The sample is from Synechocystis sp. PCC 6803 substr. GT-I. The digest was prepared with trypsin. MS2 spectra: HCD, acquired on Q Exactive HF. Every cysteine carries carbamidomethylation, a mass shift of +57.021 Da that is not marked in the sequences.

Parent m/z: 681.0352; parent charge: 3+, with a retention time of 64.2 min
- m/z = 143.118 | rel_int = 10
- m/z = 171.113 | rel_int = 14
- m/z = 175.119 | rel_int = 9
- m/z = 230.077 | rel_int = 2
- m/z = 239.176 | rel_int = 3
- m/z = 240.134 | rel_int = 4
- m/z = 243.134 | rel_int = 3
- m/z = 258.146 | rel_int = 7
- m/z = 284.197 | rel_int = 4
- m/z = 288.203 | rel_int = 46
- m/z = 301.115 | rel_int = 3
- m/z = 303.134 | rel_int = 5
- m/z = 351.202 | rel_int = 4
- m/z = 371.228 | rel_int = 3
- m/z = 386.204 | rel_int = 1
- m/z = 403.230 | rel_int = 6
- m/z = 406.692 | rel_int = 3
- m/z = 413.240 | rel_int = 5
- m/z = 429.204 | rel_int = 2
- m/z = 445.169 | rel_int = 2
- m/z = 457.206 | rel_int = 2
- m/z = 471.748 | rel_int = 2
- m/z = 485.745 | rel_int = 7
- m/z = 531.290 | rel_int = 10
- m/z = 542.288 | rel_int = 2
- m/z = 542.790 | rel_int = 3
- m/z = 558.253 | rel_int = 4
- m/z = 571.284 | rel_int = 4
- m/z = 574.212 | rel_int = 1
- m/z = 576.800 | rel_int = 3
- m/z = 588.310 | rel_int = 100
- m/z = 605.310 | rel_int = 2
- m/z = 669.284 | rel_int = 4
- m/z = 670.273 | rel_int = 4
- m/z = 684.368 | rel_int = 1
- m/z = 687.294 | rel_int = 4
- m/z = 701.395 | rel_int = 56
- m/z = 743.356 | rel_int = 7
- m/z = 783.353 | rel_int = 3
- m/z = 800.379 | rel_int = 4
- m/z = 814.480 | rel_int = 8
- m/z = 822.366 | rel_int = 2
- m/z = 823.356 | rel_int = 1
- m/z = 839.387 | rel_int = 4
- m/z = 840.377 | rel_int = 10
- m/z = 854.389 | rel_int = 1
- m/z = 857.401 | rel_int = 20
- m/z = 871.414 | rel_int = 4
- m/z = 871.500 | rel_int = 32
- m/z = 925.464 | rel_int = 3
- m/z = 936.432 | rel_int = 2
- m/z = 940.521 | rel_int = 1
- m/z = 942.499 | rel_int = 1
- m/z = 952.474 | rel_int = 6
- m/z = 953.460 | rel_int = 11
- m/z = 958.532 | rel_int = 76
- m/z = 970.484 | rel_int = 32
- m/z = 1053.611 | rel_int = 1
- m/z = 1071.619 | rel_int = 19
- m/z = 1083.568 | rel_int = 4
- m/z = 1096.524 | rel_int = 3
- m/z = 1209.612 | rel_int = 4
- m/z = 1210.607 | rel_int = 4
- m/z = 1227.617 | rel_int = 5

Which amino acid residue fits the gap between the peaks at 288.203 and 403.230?
The gap comes to 115.027. The residue that fits is aspartate (D), residue mass 115.027.

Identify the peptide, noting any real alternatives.
VAIETNDNLLSGLLGQDLR
How sure: 99%

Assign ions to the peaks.
143.118 a(2)
171.113 b(2)
175.119 y(1)
230.077 int ND
240.134 int LSG-H2O
243.134 int IE
258.146 int LSG
284.197 b(3)
288.203 y(2)
301.115 int GQD
351.202 y(6)++
371.228 int LLSG
386.204 y(3)-NH3
403.230 y(3)
413.240 b(4)
445.169 int TNDN
457.206 int NDNL
531.290 y(4)
571.284 y(5)-NH3
588.310 y(5)
684.368 y(6)-NH3
701.395 y(6)
743.356 b(7)
814.480 y(7)
839.387 b(8)-H2O
840.377 b(8)-NH3
857.401 b(8)
871.500 y(8)
940.521 y(9)-H2O
952.474 b(9)-H2O
953.460 b(9)-NH3
958.532 y(9)
970.484 b(9)
1053.611 y(10)-H2O
1071.619 y(10)
1083.568 b(10)
1209.612 b(12)-H2O
1210.607 b(12)-H2O M+1
1227.617 b(12)

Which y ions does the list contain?
y1, y2, y3, y4, y5, y6, y7, y8, y9 and y10.

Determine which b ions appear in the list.
b2, b3, b4, b7, b8, b9, b10 and b12.

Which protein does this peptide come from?
Ferredoxin (slr0148, P74447), residues 40 to 58.

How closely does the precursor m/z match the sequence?
Referenced to the computed m/z of 681.0357, the error is -0.7 ppm.